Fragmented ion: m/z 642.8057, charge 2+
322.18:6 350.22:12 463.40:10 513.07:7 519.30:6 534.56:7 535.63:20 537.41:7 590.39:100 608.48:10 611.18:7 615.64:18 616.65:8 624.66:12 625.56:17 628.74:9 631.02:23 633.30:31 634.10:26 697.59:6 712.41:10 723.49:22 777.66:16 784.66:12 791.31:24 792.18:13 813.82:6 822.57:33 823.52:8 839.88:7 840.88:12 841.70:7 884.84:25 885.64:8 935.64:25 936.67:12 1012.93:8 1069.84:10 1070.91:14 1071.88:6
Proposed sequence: WYIVDATNM(+15.99)R - confident
Chemical formula: C57H85N15O17S
Calculated monoisotopic mass: 1283.5969 Da
Precursor mass error: -0.0 ppm
Matched intensity: 41%
Observed mass: 1283.597 Da
Order not fixed by the main ion series: W1-Y2, T7-R10
Peaks accounted for: 590.39 [y(5)-H2O] | 822.57 [y(7)] | 935.64 [y(8)] | 723.49 [y(6)] | 350.22 [b(2)] | 936.67 [y(8) iso1] | 463.40 [b(3)] | 608.48 [y(5)] | 823.52 [y(7) iso1] | 537.41 [y(4)] | 534.56 [a(4)] | 519.30 [y(4)-H2O]

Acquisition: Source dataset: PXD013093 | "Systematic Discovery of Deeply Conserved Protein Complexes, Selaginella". Origin (species): Selaginella moellendorffii. Sample conditions: run type: fraction series; material: green tissue; extract: native protein extract, size exclusion chromatography; fraction: SEC fraction 04. The digesting enzyme was trypsin. Measured on Orbitrap Fusion Lumos. Fragments were measured at unit resolution, so match them within 0.5 m/z.